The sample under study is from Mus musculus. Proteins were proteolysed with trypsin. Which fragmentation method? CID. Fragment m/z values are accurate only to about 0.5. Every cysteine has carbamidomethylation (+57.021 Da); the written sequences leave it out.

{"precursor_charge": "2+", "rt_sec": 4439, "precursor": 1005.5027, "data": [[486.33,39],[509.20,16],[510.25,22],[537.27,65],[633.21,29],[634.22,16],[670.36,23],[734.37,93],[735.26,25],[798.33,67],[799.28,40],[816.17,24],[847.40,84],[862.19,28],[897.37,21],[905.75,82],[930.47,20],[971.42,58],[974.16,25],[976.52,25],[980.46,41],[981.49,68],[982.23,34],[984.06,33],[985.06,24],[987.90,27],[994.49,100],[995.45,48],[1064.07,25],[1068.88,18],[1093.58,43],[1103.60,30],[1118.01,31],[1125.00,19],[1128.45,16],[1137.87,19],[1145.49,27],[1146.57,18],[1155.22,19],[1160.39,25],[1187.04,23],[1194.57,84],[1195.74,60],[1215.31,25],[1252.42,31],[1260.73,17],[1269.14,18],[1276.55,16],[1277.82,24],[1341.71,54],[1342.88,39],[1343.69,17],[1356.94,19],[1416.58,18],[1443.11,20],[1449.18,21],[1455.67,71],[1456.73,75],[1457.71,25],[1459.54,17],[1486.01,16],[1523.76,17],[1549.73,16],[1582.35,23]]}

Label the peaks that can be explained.
* 486.33 = y_4
* 633.21 = y_5
* 734.37 = y_6
* 847.40 = y_7
* 994.49 = y_8
* 1093.58 = y_9
* 1194.57 = y_10
* 1341.71 = y_11
* 1455.67 = y_12
* 862.19 = y_15^2
* 905.75 = y_16^2
* 1276.55 = b_12
* 976.52 = y_8-H2O
* 537.27 = b_6-H2O
* 798.33 = b_8-H2O
* 1145.49 = b_11-H2O
* 634.22 = y_5 13C
* 735.26 = y_6 13C
* 799.28 = b_8-H2O 13C
* 995.45 = y_8 13C
* 1195.74 = y_10 13C
* 1342.88 = y_11 13C
* 1456.73 = y_12 13C

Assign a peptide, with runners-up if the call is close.
EASGPINFTVFLTM[Oxidation]FGEK[Label:13C(6)] (prob. 99%)